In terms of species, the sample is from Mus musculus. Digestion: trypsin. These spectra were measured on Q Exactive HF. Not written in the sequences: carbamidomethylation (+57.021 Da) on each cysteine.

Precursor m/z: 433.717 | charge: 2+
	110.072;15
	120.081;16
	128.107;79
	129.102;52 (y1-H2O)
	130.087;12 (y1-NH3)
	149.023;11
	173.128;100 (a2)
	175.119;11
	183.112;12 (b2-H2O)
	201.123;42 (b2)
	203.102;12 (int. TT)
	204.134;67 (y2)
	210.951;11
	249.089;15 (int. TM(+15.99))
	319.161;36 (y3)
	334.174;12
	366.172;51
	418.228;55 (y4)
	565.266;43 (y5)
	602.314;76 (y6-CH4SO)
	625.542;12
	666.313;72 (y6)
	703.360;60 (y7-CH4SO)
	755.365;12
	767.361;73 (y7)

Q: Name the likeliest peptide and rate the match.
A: VTTM(+15.99)VDGK 99%